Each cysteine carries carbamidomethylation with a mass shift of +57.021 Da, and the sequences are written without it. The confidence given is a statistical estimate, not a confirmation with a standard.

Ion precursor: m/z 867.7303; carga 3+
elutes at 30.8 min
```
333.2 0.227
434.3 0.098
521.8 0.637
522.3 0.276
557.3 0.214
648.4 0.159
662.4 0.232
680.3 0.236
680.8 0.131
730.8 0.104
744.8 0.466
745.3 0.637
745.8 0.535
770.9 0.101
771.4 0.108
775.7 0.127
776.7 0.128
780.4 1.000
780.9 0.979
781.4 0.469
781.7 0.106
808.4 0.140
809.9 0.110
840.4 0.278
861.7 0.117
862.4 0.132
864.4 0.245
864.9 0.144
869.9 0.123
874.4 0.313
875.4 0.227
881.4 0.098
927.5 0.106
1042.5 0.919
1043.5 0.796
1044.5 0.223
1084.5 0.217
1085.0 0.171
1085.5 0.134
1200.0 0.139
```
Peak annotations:
- 333.2: y2 +KW
- 434.3: y3 +T
- 648.4: y5 +DV
- 874.4: y7 +PE
- 1042.5: y9 +PA
- 521.8: y9++
- 557.3: y10++ +A
- 881.4: y16++
- 840.4: b9
- 927.5: b10 +S
- 680.3: b14++
- 744.8: b15++ +E
- 780.4: b16++ +A
- 864.4: b18++ +PA
- 1084.5: b22++
- 771.4: b16-H2O++
- 861.7: parent-H2O+++
- 875.4: y7 isotope
Candidate peptides:
#1 FHTGAVGGLSMDGEEAPAPEDVTKW - 90%
Modified residues: none | Chemical formula: C114H169N29O39S | Precursor error: -6.2 ppm | Backbone bonds with an ion: 9 of 24 | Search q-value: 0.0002 | Protein match: Sterile alpha motif domain-containing protein 11 (SAMD11, Q96NU1) | Location: 519-543 | Protein's organism: Homo sapiens

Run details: Species of origin: Homo sapiens. Recorded for this sample: material: neural retina; clinical group: healthy (no visual impairment). The protease used was chymotrypsin. For these measurements the instrument was timsTOF Pro 2. MS2 resolution: low (0.5 m/z tolerance).